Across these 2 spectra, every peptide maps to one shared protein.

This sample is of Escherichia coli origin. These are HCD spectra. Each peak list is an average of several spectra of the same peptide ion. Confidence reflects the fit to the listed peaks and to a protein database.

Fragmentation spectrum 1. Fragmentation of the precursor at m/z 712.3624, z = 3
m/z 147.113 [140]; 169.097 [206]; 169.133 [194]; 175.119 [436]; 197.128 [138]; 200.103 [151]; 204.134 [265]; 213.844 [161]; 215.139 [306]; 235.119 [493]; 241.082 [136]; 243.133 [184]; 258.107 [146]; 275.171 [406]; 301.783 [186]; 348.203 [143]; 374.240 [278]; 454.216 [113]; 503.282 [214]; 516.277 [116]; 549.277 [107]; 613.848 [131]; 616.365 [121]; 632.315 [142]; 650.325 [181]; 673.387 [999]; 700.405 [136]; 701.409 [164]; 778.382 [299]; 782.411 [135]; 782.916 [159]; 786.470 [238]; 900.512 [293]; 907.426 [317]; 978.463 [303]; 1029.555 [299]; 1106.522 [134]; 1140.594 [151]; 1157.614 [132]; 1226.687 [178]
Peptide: PHIGGSTQEAQENIGLEVAGK (0.99)
Explained peaks:
673.387 → y7
235.119 → b2
275.171 → y3
907.426 → b9
215.139 → int(LE-CO)
978.463 → b10
1029.555 → y10
778.382 → b8
900.512 → y9
374.240 → y4
204.134 → y2
786.470 → y8
503.282 → y5
243.133 → int(LE)
650.325 → b7
200.103 → int(AQ)
1140.594 → y11-NH3
258.107 → int(QE)
348.203 → b3
632.315 → b7-H2O
147.113 → y1
1106.522 → b11
1157.614 → y11
616.365 → y6
454.216 → b9^2
549.277 → b6

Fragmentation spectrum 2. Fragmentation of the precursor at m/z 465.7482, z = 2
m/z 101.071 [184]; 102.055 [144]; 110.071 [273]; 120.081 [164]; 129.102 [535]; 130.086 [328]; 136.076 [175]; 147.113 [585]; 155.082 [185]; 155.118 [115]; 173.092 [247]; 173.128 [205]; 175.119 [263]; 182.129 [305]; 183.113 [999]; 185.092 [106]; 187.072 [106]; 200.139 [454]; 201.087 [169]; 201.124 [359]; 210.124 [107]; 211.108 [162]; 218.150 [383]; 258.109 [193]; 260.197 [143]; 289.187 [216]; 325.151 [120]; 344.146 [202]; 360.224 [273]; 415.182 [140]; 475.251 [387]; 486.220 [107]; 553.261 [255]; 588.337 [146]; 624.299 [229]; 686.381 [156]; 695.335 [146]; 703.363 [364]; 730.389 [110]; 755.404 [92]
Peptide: QVDLDAAAK (0.99)
Explained peaks:
147.113 → y1
129.102 → y1-H2O
200.139 → a2
475.251 → y5
218.150 → y2
703.363 → y7
201.124 → y2-NH3
130.086 → y1-NH3
360.224 → y4
553.261 → b5-H2O
624.299 → b6-H2O
289.187 → y3
344.146 → int(DLD)
258.109 → int(DAA)
101.071 → a1
211.108 → b2-NH3
695.335 → b7-H2O
588.337 → y6
415.182 → int(DLDA)
325.151 → b3-H2O
210.124 → b2-H2O
187.072 → int(DA)

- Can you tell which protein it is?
  D-3-phosphoglycerate dehydrogenase (serA, P0A9T0).

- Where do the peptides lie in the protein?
  QVDLDAAAK (88-96), PHIGGSTQEAQENIGLEVAGK (291-311).

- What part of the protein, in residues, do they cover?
  Coverage = 30/410 residues = 7%.